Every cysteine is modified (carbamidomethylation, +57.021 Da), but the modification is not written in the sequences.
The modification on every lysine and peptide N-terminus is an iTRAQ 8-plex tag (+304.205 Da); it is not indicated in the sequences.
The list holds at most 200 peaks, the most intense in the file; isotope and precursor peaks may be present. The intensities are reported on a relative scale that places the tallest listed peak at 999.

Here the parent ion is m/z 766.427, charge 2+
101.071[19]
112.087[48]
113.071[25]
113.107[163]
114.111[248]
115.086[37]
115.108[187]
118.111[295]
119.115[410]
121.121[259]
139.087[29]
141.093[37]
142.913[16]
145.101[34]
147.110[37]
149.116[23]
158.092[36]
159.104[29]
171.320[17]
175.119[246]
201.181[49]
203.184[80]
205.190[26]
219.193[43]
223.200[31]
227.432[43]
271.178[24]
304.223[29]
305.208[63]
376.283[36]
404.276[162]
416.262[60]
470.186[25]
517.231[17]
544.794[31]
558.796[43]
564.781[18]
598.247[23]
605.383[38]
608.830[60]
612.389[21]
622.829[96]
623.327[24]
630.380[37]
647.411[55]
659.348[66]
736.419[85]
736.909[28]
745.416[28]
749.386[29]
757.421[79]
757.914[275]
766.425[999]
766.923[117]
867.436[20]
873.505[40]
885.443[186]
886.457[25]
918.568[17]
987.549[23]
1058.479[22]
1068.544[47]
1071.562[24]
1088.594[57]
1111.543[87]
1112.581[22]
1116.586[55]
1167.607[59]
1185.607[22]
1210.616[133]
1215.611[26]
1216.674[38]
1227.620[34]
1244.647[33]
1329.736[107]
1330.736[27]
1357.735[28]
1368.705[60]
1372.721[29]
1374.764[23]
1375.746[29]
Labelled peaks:
Imm-Q	101.071
Imm-R-17	112.087
reporter ion	113.107
reporter ion	114.111
reporter ion	115.108
reporter ion	118.111
reporter ion	119.115
reporter ion	121.121
y1-17	158.092
y1	175.119
y2-17	271.178
a1	376.283
b1	404.276
y3	416.262
int PENE	470.186
b7^2	558.796
y9^2	564.781
int PENEQ	598.247
b8^2	622.829
b8^2 isotope	623.327
b3-17	630.380
b3	647.411
y5	659.348
parent-18^2	757.421
parent-17^2	757.914
parent^2	766.425
parent^2 isotope	766.923
y7-18	867.436
b5	873.505
y7	885.443
b6	987.549
a7	1088.594
y9-17	1111.543
b7	1116.586
b8-17	1227.620
b8	1244.647
a9	1329.736
a9 isotope	1330.736
b9	1357.735
Likeliest peptide: VSRPENEQLR, 0.98
Mods: only the fixed ones
Calculated monoisotopic mass: 1530.8421 Da

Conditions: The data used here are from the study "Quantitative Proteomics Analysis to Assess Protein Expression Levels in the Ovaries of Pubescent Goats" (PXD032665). Species sampled: Capra hircus. The digesting enzyme was trypsin. For these measurements the instrument was Q Exactive HF.